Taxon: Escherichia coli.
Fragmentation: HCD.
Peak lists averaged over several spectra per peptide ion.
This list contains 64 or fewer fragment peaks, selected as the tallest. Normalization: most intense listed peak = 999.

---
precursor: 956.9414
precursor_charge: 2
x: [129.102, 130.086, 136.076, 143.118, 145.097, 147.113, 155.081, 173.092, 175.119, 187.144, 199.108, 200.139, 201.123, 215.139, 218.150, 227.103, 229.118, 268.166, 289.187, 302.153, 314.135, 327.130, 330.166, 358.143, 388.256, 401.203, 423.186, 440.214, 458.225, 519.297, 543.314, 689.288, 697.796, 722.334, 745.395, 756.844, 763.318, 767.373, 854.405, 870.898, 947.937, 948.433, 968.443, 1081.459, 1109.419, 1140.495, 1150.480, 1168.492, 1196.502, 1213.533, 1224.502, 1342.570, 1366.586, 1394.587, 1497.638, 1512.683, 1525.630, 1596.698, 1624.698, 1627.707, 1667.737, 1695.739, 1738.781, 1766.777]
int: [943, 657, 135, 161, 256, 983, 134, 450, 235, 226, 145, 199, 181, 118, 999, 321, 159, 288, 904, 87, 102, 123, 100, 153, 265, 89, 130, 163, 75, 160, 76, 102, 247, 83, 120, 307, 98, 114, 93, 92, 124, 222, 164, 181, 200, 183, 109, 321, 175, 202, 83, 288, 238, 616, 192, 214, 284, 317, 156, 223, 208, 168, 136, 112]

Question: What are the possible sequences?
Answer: ATIDGLENMNSPEMVAAK and a sodium ion in place of a proton (+21.982 Da), position not fixed by the fragments
Estimated probability: 0.99

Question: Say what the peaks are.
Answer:
129.10 y(1)-H2O
130.09 y(1)-NH3
145.10 a(2)
147.11 y(1)
155.08 b(2)-H2O
173.09 b(2)
187.14 int(TI-CO)
199.11 int(PE-CO)
200.14 y(2)-H2O
201.12 y(2)-NH3
215.14 int(TI)
218.15 y(2)
227.10 int(PE)
229.12 int(ID)
268.17 b(3)-H2O
289.19 y(3)
302.15 int(MVA)
314.14 int(SPE)
330.17 int(TID)
358.14 int(PEM)
388.26 y(4)
401.20 b(4)
440.21 b(5)-H2O
458.23 b(5)
519.30 y(5)
722.33 b(7)
745.40 y(7)
756.84 y(14)²⁺
870.90 y(16)²⁺
947.94 precursor-H2O²⁺
948.43 precursor-NH3²⁺
1081.46 b(10)
1140.50 a(11)
1150.48 b(11)-H2O
1168.49 b(11)
1342.57 y(12)
1366.59 a(13)
1394.59 b(13)
1497.64 a(14)
1512.68 y(14)
1525.63 b(14)
1596.70 a(15)
1624.70 b(15)
1627.71 y(15)
1667.74 a(16)
1695.74 b(16)
1738.78 a(17)
1766.78 b(17)

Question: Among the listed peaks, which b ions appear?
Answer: b2, b4, b5, b7, b10, b11, b13, b14, b15, b16 and b17.

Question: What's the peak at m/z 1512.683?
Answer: m/z: 1512.683 | Ion: y(14) | Description: the last 14 residues (GLENMNSPEMVAAK), charge 1+

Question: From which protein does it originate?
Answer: Small ribosomal subunit protein uS5 (rpsE, P0A7W1), residues 139 to 156.

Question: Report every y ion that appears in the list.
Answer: y1, y2, y3, y4, y5, y7, y12, y14, y15 and y16.